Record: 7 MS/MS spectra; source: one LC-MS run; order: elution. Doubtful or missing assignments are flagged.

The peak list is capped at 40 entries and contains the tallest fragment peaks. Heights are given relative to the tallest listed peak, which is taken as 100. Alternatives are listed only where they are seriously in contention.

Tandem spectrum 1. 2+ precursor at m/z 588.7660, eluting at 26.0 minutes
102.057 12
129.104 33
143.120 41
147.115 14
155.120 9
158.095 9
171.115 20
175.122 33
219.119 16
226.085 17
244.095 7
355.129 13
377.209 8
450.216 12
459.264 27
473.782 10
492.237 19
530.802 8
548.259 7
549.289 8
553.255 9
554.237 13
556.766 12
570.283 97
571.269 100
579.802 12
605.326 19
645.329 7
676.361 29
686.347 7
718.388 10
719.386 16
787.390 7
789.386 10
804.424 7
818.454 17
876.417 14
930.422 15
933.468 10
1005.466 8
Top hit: M[Oxidation]VDEHVGW[Dioxidation]R
Conf.: 40%
Neutral mass: 1175.517 Da
Assignments:
102.06 imm(E)
158.10 y_1-NH3
175.12 y_1
219.12 a_2
450.22 y_3
549.29 y_4
556.77 precursor-CH4SO^2
686.35 y_5
930.42 y_7

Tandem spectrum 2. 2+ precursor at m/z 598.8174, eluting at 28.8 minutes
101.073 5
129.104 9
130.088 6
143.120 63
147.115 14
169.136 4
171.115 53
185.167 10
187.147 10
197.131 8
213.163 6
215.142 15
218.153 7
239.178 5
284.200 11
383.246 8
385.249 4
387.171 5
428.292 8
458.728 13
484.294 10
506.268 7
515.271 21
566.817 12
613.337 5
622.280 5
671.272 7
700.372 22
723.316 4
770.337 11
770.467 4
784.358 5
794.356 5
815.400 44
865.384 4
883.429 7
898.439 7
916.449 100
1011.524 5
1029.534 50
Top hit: AGLDQHM[Oxidation]PLAK
Conf.: 40%
Neutral mass: 1195.620 Da
Assignments:
101.07 a_2
130.09 y_1-NH3
147.12 y_1
218.15 y_2
428.29 y_4

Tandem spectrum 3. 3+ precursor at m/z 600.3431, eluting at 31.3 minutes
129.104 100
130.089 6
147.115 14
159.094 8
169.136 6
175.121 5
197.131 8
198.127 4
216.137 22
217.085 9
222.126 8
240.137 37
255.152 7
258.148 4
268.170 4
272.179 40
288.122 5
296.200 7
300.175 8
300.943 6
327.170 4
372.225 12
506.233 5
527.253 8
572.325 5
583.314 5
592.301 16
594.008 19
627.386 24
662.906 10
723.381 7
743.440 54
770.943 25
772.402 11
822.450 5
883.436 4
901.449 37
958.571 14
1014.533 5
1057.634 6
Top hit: EKSEAPVVSKPAVETVK at M+1
Conf.: 90%
Calculated monoisotopic mass: 1796.9884 Da | Neutral mass: 1798.007 Da (M+1 peak) | Order not fixed by the main ion series: E1-K2, S3-E4, P6-V7, S9-K10, P11-V16
Assignments:
129.10 y_1-H2O
130.09 y_1-NH3
147.12 y_1
169.14 internal PV-CO
197.13 internal PV
198.13 internal KS-H2O
216.14 internal KS
217.09 internal SE
240.14 b_2-H2O
258.15 b_2
268.17 internal APV
288.12 internal SEA
296.20 internal PVV
327.17 b_3-H2O
372.23 y_7^2
527.25 b_5-H2O
594.01 precursor-H2O^3
627.39 y_12^2
662.91 y_13^2
723.38 b_7-H2O
743.44 y_7
770.94 y_15^2
822.45 b_8-H2O
958.57 y_9
1057.63 y_10

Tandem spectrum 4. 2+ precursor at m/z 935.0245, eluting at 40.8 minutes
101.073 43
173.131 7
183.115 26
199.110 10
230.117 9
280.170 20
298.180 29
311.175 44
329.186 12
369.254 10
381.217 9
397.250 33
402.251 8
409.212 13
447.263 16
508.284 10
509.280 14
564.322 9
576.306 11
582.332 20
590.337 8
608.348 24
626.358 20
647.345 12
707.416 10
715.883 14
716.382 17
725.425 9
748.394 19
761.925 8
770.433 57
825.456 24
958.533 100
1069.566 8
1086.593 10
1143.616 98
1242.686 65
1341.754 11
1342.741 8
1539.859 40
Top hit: VTQPTVVGQPITAETAQK at M+1
Conf.: 99%
Calculated monoisotopic mass: 1867.0051 Da | Neutral mass: 1868.034 Da (M+1 peak) | Order not fixed by the main ion series: V1-Q3, P4-T5, P10-I11, T15-K18
Assignments:
101.07 imm(Q)
173.13 a_2
183.12 b_2-H2O
199.11 internal PT
230.12 internal TQ
280.17 internal PTV-H2O
298.18 internal PTV
311.18 b_3-H2O
329.19 b_3
397.25 internal PTVV
409.21 b_4-NH3
447.26 y_4
509.28 b_5-H2O
576.31 y_5
582.33 internal PTVVGQ
608.35 b_6-H2O
626.36 b_6
647.35 y_6
707.42 b_7-H2O
725.43 b_7
748.39 y_7
761.93 y_15-NH3^2
770.43 y_15^2
825.46 y_16-H2O^2
958.53 y_9
1069.57 y_10-NH3
1086.59 y_10
1143.62 y_11
1242.69 y_12
1341.75 y_13
1539.86 y_15

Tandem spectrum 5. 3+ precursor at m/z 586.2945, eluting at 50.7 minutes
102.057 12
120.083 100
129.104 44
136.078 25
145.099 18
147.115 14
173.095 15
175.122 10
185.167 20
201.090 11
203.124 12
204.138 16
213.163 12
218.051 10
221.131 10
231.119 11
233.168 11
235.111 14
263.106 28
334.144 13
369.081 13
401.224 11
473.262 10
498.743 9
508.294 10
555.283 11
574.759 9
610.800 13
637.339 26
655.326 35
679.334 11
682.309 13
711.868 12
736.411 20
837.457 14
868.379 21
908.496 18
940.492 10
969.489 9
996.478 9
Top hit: EGFLAELKDAGYEEGK at M+1
Conf.: 90%
Calculated monoisotopic mass: 1754.8363 Da | Neutral mass: 1755.862 Da (M+1 peak) | Order not fixed by the main ion series: E1-F3, A5-E6, D9-A10, G11-E14
Assignments:
102.06 a_1
120.08 imm(F)
129.10 y_1-H2O
136.08 imm(Y)
147.12 y_1
173.10 internal AE-CO
201.09 internal AE
204.14 y_2
334.14 b_3
498.74 y_9^2
555.28 y_10^2
610.80 y_11-H2O^2
655.33 y_12^2
682.31 y_6
711.87 y_13^2
868.38 y_8
996.48 y_9

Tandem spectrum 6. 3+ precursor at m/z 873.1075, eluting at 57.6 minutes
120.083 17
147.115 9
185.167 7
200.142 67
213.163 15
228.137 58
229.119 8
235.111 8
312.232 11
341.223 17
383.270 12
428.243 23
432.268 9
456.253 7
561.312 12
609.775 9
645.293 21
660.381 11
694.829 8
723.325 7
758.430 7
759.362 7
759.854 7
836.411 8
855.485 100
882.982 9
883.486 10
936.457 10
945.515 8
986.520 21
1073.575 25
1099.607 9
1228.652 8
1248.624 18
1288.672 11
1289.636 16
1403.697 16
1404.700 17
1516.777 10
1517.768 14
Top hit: STEHSEAIFSEAVELMPGGVSSPVR at M+1
Conf.: 90%
Calculated monoisotopic mass: 2615.2537 Da | Neutral mass: 2616.301 Da (M+1 peak) | Order not fixed by the main ion series: S1-E11, G18-R25
Assignments:
120.08 imm(F)
428.24 y_9^2
609.78 b_11^2
645.29 b_12^2
694.83 b_13^2
758.43 y_8
855.49 y_9
986.52 y_10
1099.61 y_11
1228.65 y_12

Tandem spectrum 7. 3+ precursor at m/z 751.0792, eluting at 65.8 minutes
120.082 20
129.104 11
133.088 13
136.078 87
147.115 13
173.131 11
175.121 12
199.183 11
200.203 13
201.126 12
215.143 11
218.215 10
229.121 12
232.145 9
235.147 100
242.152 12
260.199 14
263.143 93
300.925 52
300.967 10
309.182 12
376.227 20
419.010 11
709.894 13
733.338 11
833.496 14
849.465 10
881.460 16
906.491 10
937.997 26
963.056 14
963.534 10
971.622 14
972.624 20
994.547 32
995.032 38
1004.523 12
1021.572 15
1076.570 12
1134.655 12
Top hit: VYIIDEVHM[Oxidation]LSTGAFNALLK at M+1
Conf.: 90%
Calculated monoisotopic mass: 2249.1766 Da | Neutral mass: 2250.216 Da (M+1 peak) | Order not fixed by the main ion series: V1-Y2, D5-V7, H8-M9, S11-T12, G13-L18
Assignments:
120.08 imm(F)
129.10 y_1-H2O
136.08 imm(Y)
147.12 y_1
173.13 internal LS-CO
201.13 internal LS
229.12 internal ID
235.15 a_2
260.20 y_2
263.14 b_2
376.23 b_3
709.89 y_13^2
833.50 y_8
881.46 y_16^2
938.00 y_17^2
994.55 y_18^2
1021.57 y_10
1134.66 y_11

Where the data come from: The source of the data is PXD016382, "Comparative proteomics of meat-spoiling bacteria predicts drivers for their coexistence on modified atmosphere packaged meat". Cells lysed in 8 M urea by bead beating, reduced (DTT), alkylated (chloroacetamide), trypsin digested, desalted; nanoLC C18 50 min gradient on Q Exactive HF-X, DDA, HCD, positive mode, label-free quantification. Conditions of this sample: material: bacterial cells; medium: meat simulation medium; time: exponential growth phase. Digestion protease: trypsin. The mass spectrometer used was Q Exactive HF-X, with HCD as the fragmentation method.